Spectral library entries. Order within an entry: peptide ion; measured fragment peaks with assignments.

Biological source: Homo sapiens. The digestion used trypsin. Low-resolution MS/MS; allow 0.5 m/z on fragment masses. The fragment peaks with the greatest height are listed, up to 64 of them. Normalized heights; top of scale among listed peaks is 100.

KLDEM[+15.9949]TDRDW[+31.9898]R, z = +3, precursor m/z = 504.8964
175.0 | 2
197.1 | 2 (y2++)
198.1 | 1
198.9 | 1
224.3 | 1
225.0 | 1
242.1 | 2
272.0 | 2
303.2 | 6
304.2 | 1
320.2 | 6
332.8 | 10 (y4++)
376.2 | 4 (y2-NH3)
390.3 | 2 (y5++)
393.2 | 53 (y2)
394.3 | 9 (y2 iso1)
405.3 | 14
478.1 | 81
483.7 | 70
486.4 | 8 (b4)
492.6 | 8
493.4 | 16
495.5 | 21
496.4 | 20
532.3 | 13
547.2 | 6
552.3 | 21
552.9 | 8
560.9 | 56 (b9++)
578.7 | 21 (y8++)
604.1 | 8
605.0 | 6
636.5 | 57 (y9++)
637.6 | 3
660.9 | 17 (b10-H2O++)
661.6 | 10
684.1 | 5
690.2 | 21
692.9 | 100 (y10++)
697.9 | 4
747.5 | 1
748.4 | 1
764.3 | 3
766.4 | 1
785.3 | 2
807.1 | 2
808.5 | 2
809.4 | 5
835.4 | 6
849.3 | 2
853.5 | 2
860.7 | 1
862.6 | 2
863.5 | 2
878.2 | 2
879.2 | 3
928.4 | 2
992.2 | 7
993.4 | 3
Confidence: 0.90